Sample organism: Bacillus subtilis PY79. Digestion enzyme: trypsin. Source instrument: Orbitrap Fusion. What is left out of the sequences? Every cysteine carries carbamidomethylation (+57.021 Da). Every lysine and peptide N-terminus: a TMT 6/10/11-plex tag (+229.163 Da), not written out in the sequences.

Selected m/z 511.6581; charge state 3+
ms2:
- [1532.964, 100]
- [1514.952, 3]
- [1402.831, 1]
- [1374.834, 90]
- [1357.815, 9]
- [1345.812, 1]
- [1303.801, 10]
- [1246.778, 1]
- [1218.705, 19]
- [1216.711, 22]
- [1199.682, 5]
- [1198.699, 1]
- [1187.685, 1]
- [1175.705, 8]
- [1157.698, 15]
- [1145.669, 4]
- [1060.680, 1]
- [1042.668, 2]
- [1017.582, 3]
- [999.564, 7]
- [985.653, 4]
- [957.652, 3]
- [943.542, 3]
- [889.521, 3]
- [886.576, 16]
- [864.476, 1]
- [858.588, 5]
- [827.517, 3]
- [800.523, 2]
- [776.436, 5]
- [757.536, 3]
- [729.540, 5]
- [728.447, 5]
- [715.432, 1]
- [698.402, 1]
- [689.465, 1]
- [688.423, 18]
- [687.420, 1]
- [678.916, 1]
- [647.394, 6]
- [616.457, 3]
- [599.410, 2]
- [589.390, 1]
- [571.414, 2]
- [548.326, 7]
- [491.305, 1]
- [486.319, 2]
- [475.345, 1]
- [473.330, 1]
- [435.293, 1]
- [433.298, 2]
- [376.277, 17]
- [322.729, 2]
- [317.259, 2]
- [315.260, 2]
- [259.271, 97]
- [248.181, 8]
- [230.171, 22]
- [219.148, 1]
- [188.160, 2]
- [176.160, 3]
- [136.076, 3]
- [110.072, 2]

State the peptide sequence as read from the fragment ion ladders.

For the precursor at m/z 511.6581 in charge state 3+, the neutral mass is 1531.952 Da.

The y-ion series, read from the C-terminus, with a start of 19.018 (water plus a proton):
y1 376.277: +357.259 = K(+229.16)
y2 491.305: +115.028 = D
y3 548.326: +57.021 = G
y4 647.394: +99.068 = V
y5 776.436: +129.042 = E
y6 889.521: +113.085 = L/I
y7 1246.778: +357.257 = K(+229.16)
Last y ion to MH+: 286.18 = G with the terminal +229.16

Series: b; read from: N-terminus; start: a proton (1.007):
b? 757.536: +756.529 = a stretch that the mass alone does not identify
b? 886.576: +129.040 = E
b? 985.653: +99.077 = V
b? 1042.668: +57.015 = G
b? 1157.698: +115.030 = D
Step from the last b ion to MH+ less water: 357.25 = K(+229.16)

matched_peptide = GKIEVGDK; calculated_mass = 1531.954 Da. Caveat: nothing in these steps tells L from I.

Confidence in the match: almost certain
Peaks accounted for: 230.171 -> cleaved tag; 322.729 -> b2^2+; 376.277 -> y1; 491.305 -> y2; 548.326 -> y3; 616.457 -> a2; 647.394 -> y4; 729.540 -> a3; 757.536 -> b3; 776.436 -> y5; 858.588 -> a4; 886.576 -> b4; 889.521 -> y6; 957.652 -> a5; 985.653 -> b5; 1042.668 -> b6; 1157.698 -> b7; 1246.778 -> y7; 1532.964 -> parent